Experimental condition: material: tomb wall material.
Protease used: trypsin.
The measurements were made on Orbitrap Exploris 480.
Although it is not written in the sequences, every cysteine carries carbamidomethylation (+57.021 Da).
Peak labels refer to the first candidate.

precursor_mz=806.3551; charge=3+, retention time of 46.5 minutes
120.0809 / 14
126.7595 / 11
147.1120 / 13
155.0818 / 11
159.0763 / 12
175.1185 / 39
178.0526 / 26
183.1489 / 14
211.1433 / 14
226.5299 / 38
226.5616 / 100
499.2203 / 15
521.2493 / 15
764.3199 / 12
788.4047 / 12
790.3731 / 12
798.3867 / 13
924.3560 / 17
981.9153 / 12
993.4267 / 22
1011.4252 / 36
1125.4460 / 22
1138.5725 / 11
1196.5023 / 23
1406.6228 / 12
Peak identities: 175.1185 -> y1 | 183.1489 -> a2 | 211.1433 -> b2 | 521.2493 -> y4 | 924.3560 -> y7 | 993.4267 -> b9-H2O | 1011.4252 -> b9 | 1125.4460 -> y9 | 1406.6228 -> y12
Possible peptides:
- LPCQPCGPTPLANSCNESCVR 90%
Calculated monoisotopic mass: 2416.0392 Da
Precursor error: +1.8 ppm
Backbone bonds with an ion: 6 of 20
Neutral mass: 2416.043 Da